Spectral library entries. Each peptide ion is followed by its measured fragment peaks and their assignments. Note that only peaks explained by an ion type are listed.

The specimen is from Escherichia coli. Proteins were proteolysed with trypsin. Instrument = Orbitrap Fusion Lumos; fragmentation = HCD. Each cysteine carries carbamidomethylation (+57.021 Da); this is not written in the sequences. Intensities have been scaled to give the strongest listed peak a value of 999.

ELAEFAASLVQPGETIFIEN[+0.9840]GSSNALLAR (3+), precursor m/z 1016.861
175.120 148 y1
228.135 243 int(VQ)
246.157 187 y2
284.125 109 int(PGE)
325.188 125 int(VQP)
359.242 163 y3
385.174 132 int(PGET)
438.273 111 int(LVQP)
661.322 103 b6
696.863 98 y13++
732.360 176 b7
744.440 133 y7
819.392 150 b8
831.472 240 y8
888.494 245 y9
914.466 239 b9-H2O
932.477 204 b9
945.488 522 y18++
945.990 693 y18++ isotope
1000.512 125 y19-H2O++
1003.521 784 y10
1009.518 223 y19++
1010.019 348 y19++ isotope
1013.535 109 b10-H2O
1031.545 504 b10
1114.553 104 y11-H2O
1132.564 999 y11
1159.605 481 b11
1245.648 353 y12
1392.717 618 y13
Confidence: 0.98

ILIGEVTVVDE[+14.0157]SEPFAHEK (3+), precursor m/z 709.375
199.181 526 a2
201.124 23 int(VT)
227.176 508 b2
276.157 17 y2
286.141 27 int(GEV)
300.157 44 int(IGE)
340.261 49 b3
364.691 32 y6++
387.189 25 int(GEVT)
399.226 29 int(IGEV)
413.216 42 y3
413.242 21 int(LIGE)
484.254 20 y4
526.326 18 b5
633.986 72 y17+++
634.320 93 y17+++ isotope
651.307 26 y11++
700.840 28 y12++
728.376 192 y6
751.365 73 y13++
800.900 59 y14++
857.419 40 y7
865.421 52 y15++
884.927 20 y16-H2O++
893.932 407 y16++
944.451 90 y8
950.474 764 y17++
950.975 999 y17++ isotope
1007.016 69 y18++
1007.517 100 y18++ isotope
1087.509 57 y9
1202.536 163 y10
1301.605 193 y11
1400.674 62 y12
1501.721 53 y13
Confidence: 0.90